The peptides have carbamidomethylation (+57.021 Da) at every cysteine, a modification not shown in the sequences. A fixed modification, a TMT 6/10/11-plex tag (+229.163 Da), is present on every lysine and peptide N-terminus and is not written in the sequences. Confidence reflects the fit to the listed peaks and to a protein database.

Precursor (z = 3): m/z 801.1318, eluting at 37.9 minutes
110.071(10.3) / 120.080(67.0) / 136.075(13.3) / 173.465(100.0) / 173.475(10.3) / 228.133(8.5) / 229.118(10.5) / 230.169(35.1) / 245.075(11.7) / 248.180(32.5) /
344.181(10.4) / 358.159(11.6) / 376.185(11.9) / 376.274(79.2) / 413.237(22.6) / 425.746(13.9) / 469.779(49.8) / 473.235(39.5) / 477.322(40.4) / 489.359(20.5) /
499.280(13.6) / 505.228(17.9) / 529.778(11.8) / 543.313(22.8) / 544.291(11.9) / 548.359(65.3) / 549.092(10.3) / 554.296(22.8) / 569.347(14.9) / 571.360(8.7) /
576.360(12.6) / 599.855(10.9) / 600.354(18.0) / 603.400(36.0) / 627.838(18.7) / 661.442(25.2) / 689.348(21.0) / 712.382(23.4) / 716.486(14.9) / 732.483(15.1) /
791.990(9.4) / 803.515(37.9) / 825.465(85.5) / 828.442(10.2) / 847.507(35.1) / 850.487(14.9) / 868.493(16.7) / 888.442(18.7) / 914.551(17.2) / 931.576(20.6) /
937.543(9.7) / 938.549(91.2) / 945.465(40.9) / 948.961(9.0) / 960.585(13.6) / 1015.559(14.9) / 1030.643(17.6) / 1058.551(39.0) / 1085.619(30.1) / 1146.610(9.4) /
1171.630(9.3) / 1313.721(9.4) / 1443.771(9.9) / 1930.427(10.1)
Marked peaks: [(376.274, "y1 +K"), (489.359, "y2 +L"), (603.400, "y3 +N"), (716.486, "y4 +L"), (803.515, "y5 +S"), (931.576, "y6 +Q"), (1030.643, "y7 +V"), (505.228, "b2 +CD"), (689.348, "b4 +AI"), (888.442, "b6 +AQ"), (945.465, "b7 +G"), (1058.551, "b8 +L"), (1171.630, "b9 +I"), (914.551, "y6-NH3"), (230.169, "cleaved tag")]
First choice: CDAIAQGLITVVQSLNLK
Confidence in the match: 0.99
Formula: C100[13C]8H187N25[15N]2O31S | Theoretical neutral mass: 2400.3816 Da | Precursor error: -3.3 ppm | Intensity explained: 27% | Cleavages seen: 13 of 17 | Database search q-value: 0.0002 | Organism: Chaetomium thermophilum | Measured neutral mass: 2400.374 Da

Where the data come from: Species: Thermochaetoides thermophila. Sample conditions: strain: CGMCC 3.17990; material: mycelium; medium: CCM medium; time: 3 days growth; temperature: 30, 50 and 55 °C mixed in one TMT set; fraction: 15. The proteins had been digested by trypsin. Instrument used: Q Exactive Plus. Fragmentation used: HCD.